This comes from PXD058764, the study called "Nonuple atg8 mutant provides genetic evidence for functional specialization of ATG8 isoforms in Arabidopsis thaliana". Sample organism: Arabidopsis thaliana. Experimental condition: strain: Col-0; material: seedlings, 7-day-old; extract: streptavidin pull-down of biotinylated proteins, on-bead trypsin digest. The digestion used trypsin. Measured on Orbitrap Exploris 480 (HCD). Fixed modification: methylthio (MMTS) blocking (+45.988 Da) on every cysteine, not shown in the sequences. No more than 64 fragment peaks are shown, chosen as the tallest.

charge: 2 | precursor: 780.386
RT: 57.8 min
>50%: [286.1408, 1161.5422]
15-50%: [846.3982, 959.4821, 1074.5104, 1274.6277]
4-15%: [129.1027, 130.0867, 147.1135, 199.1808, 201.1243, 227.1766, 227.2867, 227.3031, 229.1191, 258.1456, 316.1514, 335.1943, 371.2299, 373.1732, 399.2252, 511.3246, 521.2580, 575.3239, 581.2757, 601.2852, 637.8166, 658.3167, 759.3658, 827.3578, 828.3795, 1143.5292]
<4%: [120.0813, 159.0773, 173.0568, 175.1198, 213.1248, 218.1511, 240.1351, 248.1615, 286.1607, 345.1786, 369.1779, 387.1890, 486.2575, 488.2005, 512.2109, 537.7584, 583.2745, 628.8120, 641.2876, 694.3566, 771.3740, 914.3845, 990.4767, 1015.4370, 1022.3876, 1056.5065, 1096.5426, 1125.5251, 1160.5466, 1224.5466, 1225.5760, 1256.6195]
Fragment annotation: 147.1135 is y1 | 248.1615 is y2 | 335.1943 is y3 | 521.2580 is y5 | 658.3167 is y6 | 759.3658 is y7 | 846.3982 is y8 | 959.4821 is y9 | 1074.5104 is y10 | 537.7584 is y10++ | 1161.5422 is y11 | 581.2757 is y11++ | 1274.6277 is y12 | 637.8166 is y12++ | 694.3566 is y13++ | 173.0568 is b2 | 286.1408 is b3 | 399.2252 is b4 | 486.2575 is b5 | 601.2852 is b6 | 1225.5760 is b12 | 129.1027 is y1-H2O | 130.0867 is y1-NH3 | 641.2876 is y6-NH3 | 828.3795 is y8-H2O | 1056.5065 is y10-H2O | 1143.5292 is y11-H2O | 1256.6195 is y12-H2O | 628.8120 is y12-H2O++ | 583.2745 is b6-H2O | 258.1456 is a3 | 371.2299 is a4 | 771.3740 is p-H2O++ | 199.1808 is internal II-CO | 201.1243 is internal IS | 227.1766 is internal II | 229.1191 is internal DI | 316.1514 is internal ISD
Candidate: GDIISDISTHGESTK
Assignment confidence: 90%
Modifications: none; Molecular formula: C64H106N18O27; Explained intensity: 83%; Cleavages seen: 12 of 14; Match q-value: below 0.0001; Taxon: Arabidopsis thaliana; Residues whose order the peaks leave open: G1-D2, G11-E12